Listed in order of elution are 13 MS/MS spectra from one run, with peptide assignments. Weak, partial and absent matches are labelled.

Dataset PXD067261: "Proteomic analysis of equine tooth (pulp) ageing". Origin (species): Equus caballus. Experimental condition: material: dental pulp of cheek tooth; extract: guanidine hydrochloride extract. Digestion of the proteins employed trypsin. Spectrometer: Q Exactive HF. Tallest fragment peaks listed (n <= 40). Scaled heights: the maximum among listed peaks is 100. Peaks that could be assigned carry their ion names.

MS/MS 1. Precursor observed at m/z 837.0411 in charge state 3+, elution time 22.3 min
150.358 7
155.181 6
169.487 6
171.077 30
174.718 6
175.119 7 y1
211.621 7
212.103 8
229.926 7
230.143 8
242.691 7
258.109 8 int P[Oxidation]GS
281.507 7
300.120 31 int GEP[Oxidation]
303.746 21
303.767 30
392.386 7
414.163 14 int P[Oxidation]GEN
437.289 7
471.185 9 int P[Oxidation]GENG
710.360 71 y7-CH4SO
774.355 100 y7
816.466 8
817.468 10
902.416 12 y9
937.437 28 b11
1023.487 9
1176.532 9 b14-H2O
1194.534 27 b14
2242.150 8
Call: GDAGPAGPKGEP[Oxidation]GSP[Oxidation]GENGAP[Oxidation]GQM[Oxidation]GPR (0.25); GDAGPAGPKGEP[Oxidation]GSP[Oxidation]GENGAP[Oxidation]GQMGP[Oxidation]R (0.10)
The site of the modification is ambiguous.

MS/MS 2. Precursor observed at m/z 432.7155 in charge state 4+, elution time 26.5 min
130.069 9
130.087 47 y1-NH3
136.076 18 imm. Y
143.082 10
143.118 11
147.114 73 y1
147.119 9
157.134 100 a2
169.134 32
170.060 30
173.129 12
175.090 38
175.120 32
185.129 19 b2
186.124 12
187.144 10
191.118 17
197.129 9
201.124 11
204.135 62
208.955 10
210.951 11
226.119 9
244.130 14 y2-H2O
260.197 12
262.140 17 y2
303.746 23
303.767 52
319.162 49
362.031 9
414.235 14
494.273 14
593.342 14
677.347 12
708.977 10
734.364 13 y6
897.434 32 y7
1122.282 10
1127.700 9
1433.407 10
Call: ALMAAEDKYSQKEDK via the M+1 peak (0.90)
Calculated monoisotopic mass: 1725.8244 Da
Explained intensity: 37%
Source protein: Tropomyosin 1 (TPM1, A0A3Q2GX84)
Position in protein: 170-184
Residues the ladder does not order: A1-L2, M3-K8, S10-E13

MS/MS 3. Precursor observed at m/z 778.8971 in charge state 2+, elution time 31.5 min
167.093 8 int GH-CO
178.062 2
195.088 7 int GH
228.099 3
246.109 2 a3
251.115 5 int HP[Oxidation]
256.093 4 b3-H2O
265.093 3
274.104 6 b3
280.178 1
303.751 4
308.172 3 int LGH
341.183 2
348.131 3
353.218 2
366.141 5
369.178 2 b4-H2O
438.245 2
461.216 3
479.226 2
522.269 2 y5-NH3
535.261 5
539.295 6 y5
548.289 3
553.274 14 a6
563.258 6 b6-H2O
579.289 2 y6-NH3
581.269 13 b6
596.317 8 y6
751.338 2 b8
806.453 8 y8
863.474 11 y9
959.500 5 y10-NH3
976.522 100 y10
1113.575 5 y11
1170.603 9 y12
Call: DGTLGHP[Oxidation]GPIGPP[Oxidation]GPR (0.65)

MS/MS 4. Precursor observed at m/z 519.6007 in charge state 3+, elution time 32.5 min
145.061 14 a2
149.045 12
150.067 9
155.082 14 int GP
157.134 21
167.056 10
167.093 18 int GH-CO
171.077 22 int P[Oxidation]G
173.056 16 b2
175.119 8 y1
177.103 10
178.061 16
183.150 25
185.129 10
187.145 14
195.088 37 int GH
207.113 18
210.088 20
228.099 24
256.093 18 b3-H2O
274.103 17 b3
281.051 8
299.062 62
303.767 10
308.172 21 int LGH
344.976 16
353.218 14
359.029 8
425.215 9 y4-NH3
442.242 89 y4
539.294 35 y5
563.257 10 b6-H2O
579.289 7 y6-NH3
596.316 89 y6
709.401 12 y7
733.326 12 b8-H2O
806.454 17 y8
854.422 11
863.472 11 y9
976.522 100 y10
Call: DGTLGHP[Oxidation]GPIGPP[Oxidation]GPR (0.70)

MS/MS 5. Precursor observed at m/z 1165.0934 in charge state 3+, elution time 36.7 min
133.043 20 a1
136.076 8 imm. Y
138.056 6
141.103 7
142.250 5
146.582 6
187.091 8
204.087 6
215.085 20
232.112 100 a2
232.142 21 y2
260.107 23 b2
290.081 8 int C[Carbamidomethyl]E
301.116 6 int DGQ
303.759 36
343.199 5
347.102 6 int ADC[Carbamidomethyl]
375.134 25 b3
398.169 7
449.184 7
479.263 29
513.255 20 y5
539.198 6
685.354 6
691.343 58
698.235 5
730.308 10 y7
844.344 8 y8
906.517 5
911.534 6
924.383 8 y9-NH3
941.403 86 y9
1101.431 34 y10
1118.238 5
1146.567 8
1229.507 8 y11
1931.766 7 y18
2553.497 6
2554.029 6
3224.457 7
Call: C[Carbamidomethyl]VDGQC[Carbamidomethyl]EC[Carbamidomethyl]DDGYTGADC[Carbamidomethyl]GELQC[Carbamidomethyl]PNGC[Carbamidomethyl]SGHGR via the M+2 peak (0.90)
Calculated monoisotopic mass: 3490.2432 Da
Explained intensity: 60%
Source protein: Tenascin (TNC, A0A3Q2HD92)
Position in protein: 387-417
Residues the ladder does not order: C1-V2, G4-T13, G14-L20, G25-C26, S27-H29, G30-R31

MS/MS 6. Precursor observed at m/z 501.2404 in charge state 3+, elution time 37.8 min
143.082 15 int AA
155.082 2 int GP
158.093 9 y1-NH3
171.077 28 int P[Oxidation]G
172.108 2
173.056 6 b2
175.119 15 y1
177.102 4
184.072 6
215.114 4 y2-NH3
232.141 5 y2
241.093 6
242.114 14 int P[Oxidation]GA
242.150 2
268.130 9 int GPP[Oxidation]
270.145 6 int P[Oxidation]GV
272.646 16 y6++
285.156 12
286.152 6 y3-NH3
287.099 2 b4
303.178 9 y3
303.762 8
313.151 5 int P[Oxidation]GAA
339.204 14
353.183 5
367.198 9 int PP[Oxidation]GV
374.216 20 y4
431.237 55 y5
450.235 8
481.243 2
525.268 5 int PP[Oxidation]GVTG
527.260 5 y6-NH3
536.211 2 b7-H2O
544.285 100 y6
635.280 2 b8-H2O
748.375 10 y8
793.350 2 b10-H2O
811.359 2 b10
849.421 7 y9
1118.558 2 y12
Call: GDGGPP[Oxidation]GVTGFP[Oxidation]GAAGR (0.70)

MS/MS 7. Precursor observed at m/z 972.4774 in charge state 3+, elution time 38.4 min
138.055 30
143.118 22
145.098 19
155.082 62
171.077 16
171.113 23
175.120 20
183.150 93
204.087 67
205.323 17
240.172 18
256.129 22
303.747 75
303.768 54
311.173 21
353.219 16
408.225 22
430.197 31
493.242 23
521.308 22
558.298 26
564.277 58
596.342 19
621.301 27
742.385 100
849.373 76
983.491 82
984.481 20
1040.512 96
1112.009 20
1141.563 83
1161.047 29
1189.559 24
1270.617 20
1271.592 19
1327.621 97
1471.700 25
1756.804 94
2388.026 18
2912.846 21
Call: not identified

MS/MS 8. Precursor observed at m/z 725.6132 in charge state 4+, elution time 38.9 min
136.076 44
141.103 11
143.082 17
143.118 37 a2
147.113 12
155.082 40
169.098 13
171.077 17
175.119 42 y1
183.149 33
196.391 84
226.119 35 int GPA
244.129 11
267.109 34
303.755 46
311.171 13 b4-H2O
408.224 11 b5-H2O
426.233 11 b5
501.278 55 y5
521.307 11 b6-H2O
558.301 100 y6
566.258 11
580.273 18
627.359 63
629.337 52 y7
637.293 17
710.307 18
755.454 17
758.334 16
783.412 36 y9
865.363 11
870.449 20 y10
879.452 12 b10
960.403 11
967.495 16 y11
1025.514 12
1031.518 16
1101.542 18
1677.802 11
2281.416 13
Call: GLTGPIGP[Oxidation]P[Oxidation]GPAGAP[Oxidation]GDKGETGPSGPAGPTGAR (0.25); GLTGPIGPP[Oxidation]GP[Oxidation]AGAP[Oxidation]GDKGETGPSGPAGPTGAR (0.10)
The site of the modification is ambiguous.

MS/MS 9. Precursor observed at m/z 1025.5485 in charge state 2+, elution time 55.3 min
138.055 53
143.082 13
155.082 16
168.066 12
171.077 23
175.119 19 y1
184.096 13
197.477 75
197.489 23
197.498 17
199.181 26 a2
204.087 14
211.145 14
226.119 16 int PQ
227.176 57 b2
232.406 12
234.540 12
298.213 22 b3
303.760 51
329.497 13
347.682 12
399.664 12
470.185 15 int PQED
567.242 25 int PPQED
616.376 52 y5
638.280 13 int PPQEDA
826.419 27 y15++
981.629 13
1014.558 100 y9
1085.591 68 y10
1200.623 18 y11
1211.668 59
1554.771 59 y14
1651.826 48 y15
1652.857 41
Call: ILATPPQEDAPSVN[Deamidated]ITNIR (0.98)
Calculated monoisotopic mass: 2049.0742 Da
Explained intensity: 53%
Source protein: Transketolase (TKT, A0A9L0SW60)
Position in protein: 284-302
Residues the ladder does not order: P6-E8, P11-N14, I15-I18

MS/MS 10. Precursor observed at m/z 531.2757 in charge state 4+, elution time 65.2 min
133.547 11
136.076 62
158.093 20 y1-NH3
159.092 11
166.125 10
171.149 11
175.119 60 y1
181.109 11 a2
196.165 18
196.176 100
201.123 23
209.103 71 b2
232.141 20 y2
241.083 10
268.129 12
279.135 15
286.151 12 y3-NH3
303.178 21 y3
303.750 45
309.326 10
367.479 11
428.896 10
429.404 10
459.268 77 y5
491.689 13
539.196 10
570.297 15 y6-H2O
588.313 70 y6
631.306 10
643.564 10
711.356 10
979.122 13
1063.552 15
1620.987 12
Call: HAAEVARDNLVEEVEGVAGR via the M+1 peak (0.90)
Calculated monoisotopic mass: 2120.0610 Da
Explained intensity: 45%
Source protein: Nestin (NES, F6YXF3)
Position in protein: 132-151
Residues the ladder does not order: H1-A2, A3-V14, G16-V17

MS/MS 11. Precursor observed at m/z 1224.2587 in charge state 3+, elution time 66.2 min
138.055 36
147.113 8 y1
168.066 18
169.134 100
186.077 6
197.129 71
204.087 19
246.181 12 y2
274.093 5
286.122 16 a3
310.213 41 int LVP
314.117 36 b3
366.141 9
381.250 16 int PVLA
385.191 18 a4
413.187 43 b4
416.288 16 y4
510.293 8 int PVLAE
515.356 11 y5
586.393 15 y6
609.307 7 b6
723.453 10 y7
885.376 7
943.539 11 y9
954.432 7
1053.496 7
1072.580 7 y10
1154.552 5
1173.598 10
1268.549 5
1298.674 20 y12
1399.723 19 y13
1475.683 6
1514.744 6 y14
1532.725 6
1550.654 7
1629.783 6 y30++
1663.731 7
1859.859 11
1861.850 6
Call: C[Pyro-carbamidomethyl]GLVPVLAENYETRPGSAC[Carbamidomethyl]VDTPEEGYHAVAVVK (0.40)

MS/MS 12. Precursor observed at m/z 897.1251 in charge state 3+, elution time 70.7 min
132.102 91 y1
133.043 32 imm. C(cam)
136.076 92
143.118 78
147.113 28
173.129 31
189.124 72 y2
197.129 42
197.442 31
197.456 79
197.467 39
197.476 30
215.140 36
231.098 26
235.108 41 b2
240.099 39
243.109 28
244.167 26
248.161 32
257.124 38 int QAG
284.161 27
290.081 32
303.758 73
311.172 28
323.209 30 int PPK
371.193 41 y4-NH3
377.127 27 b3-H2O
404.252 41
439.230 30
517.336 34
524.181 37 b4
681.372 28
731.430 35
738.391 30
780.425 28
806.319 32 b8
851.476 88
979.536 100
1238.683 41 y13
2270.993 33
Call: FSC[Carbamidomethyl]EPAGGLTSLTEPPKGPGFGLQAGL via the M+1 peak (0.60)

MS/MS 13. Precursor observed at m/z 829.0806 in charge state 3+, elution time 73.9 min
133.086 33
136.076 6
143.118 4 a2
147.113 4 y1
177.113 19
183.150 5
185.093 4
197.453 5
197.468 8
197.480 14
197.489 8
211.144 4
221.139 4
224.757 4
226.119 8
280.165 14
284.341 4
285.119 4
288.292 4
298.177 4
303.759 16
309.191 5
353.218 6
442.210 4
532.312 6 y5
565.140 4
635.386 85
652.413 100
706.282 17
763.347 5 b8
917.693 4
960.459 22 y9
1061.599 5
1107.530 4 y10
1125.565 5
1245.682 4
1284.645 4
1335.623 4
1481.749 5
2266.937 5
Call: GIGMGM[Oxidation]TVPISFAVFPSEDGSLQK via the M+1 peak (0.30); GIGM[Oxidation]GMTVPISFAVFPSEDGSLQK via the M+1 peak (0.25)
The site of the modification is ambiguous.